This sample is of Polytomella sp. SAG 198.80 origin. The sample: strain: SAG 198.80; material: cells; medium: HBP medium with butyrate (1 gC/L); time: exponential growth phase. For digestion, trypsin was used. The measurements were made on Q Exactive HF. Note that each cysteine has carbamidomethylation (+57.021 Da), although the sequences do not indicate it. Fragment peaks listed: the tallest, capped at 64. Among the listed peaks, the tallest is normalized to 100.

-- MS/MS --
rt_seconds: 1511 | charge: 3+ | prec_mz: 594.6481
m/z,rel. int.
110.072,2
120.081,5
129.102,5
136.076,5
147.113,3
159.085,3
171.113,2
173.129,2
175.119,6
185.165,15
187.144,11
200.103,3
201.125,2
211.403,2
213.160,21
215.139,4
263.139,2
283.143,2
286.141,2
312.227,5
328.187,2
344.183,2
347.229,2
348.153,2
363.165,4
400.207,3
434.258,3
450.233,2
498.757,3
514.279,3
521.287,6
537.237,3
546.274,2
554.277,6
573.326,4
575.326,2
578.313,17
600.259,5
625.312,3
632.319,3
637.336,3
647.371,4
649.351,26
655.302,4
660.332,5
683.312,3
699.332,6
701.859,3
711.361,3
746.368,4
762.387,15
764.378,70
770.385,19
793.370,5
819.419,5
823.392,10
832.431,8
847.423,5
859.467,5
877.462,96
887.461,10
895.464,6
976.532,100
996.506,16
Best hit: TITLEVEPHDSISNVK (90%)
Modifications: none
Chemical formula: C77H128N20O28
Share of listed intensity explained: 13%
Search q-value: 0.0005
Annotated peaks:
110.072  imm. H
129.102  y1-18
147.113  y1
187.144  a2
215.139  b2
450.233  y8^2
498.757  y9^2
554.277  y10-18^2
647.371  y6
762.387  y7
832.431  y15-17^2
996.506  y9